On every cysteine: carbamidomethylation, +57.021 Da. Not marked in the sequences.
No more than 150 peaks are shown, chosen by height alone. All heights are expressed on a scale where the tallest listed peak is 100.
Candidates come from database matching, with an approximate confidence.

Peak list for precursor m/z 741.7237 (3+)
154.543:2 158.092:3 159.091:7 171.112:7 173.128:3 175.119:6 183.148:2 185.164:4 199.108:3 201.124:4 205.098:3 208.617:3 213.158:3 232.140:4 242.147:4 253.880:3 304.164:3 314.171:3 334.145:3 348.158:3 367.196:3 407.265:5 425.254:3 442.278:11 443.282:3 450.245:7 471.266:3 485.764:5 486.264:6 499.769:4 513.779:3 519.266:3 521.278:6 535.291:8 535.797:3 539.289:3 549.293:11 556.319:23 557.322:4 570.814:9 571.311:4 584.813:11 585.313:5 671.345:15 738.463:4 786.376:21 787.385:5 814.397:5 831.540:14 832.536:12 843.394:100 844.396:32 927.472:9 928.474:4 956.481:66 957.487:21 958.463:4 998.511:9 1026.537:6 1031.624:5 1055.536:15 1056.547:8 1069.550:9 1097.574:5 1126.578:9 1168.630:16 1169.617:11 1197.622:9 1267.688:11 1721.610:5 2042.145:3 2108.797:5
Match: TPWKDWIVAAVIGDDNPLGR
Reliability: high, 99%
Modifications: none
Chemical formula: C102H155N27O29
Precursor error: +0.4 ppm
Cleavages seen: 14 of 19
Protein match: Uncharacterized protein (HMP0721_0506, E6MET4)
Position in protein: 72-91
Taxon: Pseudoramibacter alactolyticus
Assignments:
175.119	y1+
232.140	y2+
442.278	y4+
556.319	y5+
671.345	y6+
786.376	y7+
843.394	y8+
956.481	y9+
1055.536	y10+
1126.578	y11+
1197.622	y12+
199.108	b2+
814.397	b6+
927.472	b7+
1026.537	b8+
513.779	b8++
1097.574	b9+
549.293	b9++
1168.630	b10+
584.813	b10++
1267.688	b11+
158.092	y1-NH3+
425.254	y4-NH3+
539.289	y5-NH3+
519.266	y10-H2O++
171.112	a2+
185.164	internal IV-CO
213.158	internal IV
159.091	imm(W)
443.282	y4+ isotope
557.322	y5+ isotope
585.313	b10++ isotope
787.385	y7+ isotope
844.396	y8+ isotope
928.474	b7+ isotope
957.487	y9+ isotope
1056.547	y10+ isotope

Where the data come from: Species listed for the study: Anaerostipes caccae and Pseudoramibacter alactolyticus. Digestion: trypsin. The instrument was Q Exactive, and the fragmentation method was HCD.